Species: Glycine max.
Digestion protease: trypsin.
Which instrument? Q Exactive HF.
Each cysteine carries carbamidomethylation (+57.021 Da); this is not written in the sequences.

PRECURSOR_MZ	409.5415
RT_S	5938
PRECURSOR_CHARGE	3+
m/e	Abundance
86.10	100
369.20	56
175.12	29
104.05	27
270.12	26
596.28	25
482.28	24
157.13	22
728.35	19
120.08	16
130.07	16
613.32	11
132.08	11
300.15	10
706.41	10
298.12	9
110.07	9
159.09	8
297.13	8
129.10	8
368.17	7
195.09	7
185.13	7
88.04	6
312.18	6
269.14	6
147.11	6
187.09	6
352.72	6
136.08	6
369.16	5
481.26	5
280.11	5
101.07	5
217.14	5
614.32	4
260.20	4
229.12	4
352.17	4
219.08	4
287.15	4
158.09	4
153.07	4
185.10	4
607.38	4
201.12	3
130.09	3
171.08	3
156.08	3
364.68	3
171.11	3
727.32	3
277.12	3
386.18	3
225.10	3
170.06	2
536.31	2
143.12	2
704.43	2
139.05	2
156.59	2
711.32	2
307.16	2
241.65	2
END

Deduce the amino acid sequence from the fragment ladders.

Converting the precursor at m/z 409.5415 (3+) to neutral mass gives 1225.603 Da.

y series (read from the C-terminus; start 19.018, water plus a proton):
y1 175.12: +156.10 = R
y2 312.18: +137.06 = H
y3 369.20: +57.02 = G
y4 482.28: +113.08 = L/I
y5 613.32: +131.04 = M
y6 728.35: +115.03 = D
Step from the last y ion to MH+: 498.26 = a gap of unknown composition

These singly charged ions give only part of the sequence: {498.26}DMLGHR. Leu and Ile weigh the same, so both are written L.

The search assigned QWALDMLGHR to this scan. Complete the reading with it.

QWAL weighs 498.259, for the gap of 498.26.
Whole peptide: calculated 1225.603 Da, measured 1225.603.

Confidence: near certain
Explained peaks:
Imm-L/I	86.10
Imm-D	88.04
a1+	101.07
Imm-M	104.05
Imm-H	110.07
internal LG-CO	143.12
y2++	156.59
internal AL-CO	157.13
y1-NH3+	158.09
Imm-W	159.09
internal LG	171.11
y1+	175.12
y3++	185.10
internal AL	185.13
internal GH	195.09
internal LD-CO	201.12
internal LD	229.12
y4++	241.65
a2+	287.15
b2-H2O+	297.13
b2-NH3+	298.12
internal ALD	300.15
y5++	307.16
y2+	312.18
y3-NH3+	352.17
y6++	364.68
b3-H2O+	368.17
b3-NH3+	369.16
y3+	369.20
b3+	386.18
b4-H2O+	481.26
y4+	482.28
b5-H2O+	596.28
y5+	613.32
y6-NH3+	711.32
b6-H2O+	727.32
y6+	728.35